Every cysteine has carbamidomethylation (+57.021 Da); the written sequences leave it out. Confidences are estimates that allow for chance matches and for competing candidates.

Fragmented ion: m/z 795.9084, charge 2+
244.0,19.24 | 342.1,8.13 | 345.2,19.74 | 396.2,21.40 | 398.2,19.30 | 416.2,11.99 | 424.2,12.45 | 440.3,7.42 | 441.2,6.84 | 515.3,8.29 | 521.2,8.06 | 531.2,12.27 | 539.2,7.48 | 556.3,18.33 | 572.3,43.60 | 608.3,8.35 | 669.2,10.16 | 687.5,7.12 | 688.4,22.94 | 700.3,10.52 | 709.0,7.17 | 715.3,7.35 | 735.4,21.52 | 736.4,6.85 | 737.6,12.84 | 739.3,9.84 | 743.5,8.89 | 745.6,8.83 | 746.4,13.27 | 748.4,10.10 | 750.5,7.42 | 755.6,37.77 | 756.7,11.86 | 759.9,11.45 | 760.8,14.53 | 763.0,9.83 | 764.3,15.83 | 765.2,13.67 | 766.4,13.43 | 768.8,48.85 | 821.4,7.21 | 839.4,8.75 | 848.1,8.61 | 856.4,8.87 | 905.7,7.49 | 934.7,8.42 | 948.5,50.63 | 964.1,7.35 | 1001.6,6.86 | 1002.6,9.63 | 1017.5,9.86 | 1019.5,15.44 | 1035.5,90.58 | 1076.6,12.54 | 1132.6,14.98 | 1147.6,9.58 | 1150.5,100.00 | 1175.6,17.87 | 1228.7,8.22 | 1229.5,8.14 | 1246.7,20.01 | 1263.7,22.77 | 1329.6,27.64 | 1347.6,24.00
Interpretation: VGGNLDSK[+27.9949]GYGVATPK
ID confidence: very likely, 85%
Other contenders: none
Chemical formula: C69H111N19O24; Calculated monoisotopic mass: 1589.8049 Da; Precursor mass error: -1.7 ppm; Cleavages seen: 11 of 15; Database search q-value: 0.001; Order not shown by the fragments: G2-N4, K8-G9, P15-K16
Peak assignments:
244.0,19.24 y2 | 342.1,8.13 unassigned | 345.2,19.74 y3 | 396.2,21.40 unassigned | 398.2,19.30 y4-18 | 416.2,11.99 y4 | 424.2,12.45 b5-17 | 440.3,7.42 unassigned | 441.2,6.84 b5 | 515.3,8.29 y5 | 521.2,8.06 unassigned | 531.2,12.27 unassigned | 539.2,7.48 b6-17 | 556.3,18.33 b6 | 572.3,43.60 y6 | 608.3,8.35 unassigned | 669.2,10.16 unassigned | 687.5,7.12 unassigned | 688.4,22.94 unassigned | 700.3,10.52 unassigned | 709.0,7.17 y14-18(2+) | 715.3,7.35 unassigned | 735.4,21.52 y7 | 736.4,6.85 y7 M+1 | 737.6,12.84 unassigned | 739.3,9.84 unassigned | 743.5,8.89 unassigned | 745.6,8.83 unassigned | 746.4,13.27 y15(2+) | 748.4,10.10 unassigned | 750.5,7.42 unassigned | 755.6,37.77 unassigned | 756.7,11.86 unassigned | 759.9,11.45 unassigned | 760.8,14.53 unassigned | 763.0,9.83 unassigned | 764.3,15.83 unassigned | 765.2,13.67 unassigned | 766.4,13.43 unassigned | 768.8,48.85 unassigned | 821.4,7.21 unassigned | 839.4,8.75 b9-17 | 848.1,8.61 unassigned | 856.4,8.87 b9 | 905.7,7.49 unassigned | 934.7,8.42 unassigned | 948.5,50.63 y9 | 964.1,7.35 unassigned | 1001.6,6.86 b10-18 | 1002.6,9.63 unassigned | 1017.5,9.86 y10-18 | 1019.5,15.44 b10 | 1035.5,90.58 y10 | 1076.6,12.54 b11 | 1132.6,14.98 unassigned | 1147.6,9.58 a12 | 1150.5,100.00 y11 | 1175.6,17.87 b12 | 1228.7,8.22 unassigned | 1229.5,8.14 b13-17 | 1246.7,20.01 b13 or y12-17 | 1263.7,22.77 y12 | 1329.6,27.64 b14-18 | 1347.6,24.00 b14

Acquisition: The study covers Mus musculus and Rattus norvegicus. Experimental condition: method: Orbitrap Elite, nanoLC-MS/MS, CID top-10, positive; genotype: Noelin-1/2/3 triple knockout; treatment: affinity purification with anti-GluA1-4 antibody mix. The peptides result from digestion with trypsin. Fragmentation = CID. Expect fragment mass errors of up to 0.5 m/z.